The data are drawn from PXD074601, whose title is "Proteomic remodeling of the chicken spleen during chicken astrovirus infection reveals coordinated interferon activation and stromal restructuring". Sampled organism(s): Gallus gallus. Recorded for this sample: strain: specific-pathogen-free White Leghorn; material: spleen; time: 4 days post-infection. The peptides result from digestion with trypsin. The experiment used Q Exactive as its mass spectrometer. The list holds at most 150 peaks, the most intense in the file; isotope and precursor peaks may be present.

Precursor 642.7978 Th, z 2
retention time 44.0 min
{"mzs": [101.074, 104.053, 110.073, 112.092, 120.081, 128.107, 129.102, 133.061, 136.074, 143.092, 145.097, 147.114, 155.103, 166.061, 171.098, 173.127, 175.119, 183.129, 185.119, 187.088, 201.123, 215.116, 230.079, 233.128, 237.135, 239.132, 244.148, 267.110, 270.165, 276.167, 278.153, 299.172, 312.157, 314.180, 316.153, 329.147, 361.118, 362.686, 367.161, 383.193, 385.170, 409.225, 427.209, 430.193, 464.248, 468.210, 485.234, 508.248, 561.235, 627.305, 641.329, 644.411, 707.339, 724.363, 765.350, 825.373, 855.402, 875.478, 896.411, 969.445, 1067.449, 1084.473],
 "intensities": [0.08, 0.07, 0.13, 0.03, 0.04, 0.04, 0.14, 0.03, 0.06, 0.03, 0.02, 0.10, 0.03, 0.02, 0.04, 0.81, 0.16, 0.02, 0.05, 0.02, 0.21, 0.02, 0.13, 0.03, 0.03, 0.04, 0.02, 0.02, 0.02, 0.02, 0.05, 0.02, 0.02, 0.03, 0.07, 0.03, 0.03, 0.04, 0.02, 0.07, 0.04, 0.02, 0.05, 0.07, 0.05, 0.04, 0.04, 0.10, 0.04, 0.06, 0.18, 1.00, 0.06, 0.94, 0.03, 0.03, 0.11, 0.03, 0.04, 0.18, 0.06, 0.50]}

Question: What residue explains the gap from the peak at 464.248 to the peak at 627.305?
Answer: The residue matching the gap of 163.057 is tyrosine (Y), residue mass 163.063.

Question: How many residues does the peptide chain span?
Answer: Number of residues: 11.

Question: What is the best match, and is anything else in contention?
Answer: TVDNMPYSTTR 99%

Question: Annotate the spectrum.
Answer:
  104.053 imm. M
  136.074 imm. Y
  173.127 a2
  175.119 y1
  201.123 b2
  230.079 DN internal
  276.167 y2
  316.153 b3
  329.147 VDN internal
  361.118 DNM internal
  362.686 y6^2
  430.193 b4
  464.248 y4
  561.235 b5
  627.305 y5
  707.339 y6-NH3
  724.363 y6
  855.402 y7
  969.445 y8
  1067.449 y9-NH3
  1084.473 y9

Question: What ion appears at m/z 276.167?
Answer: At m/z 276.167 the ion is y2, which denotes the last 2 residues (TR), charge 1+.

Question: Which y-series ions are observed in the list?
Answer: y1, y2, y4, y5, y6, y7, y8 and y9.

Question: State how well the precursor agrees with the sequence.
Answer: From the calculated m/z, 642.7981, an error of -0.4 ppm follows.

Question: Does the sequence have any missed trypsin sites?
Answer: Zero.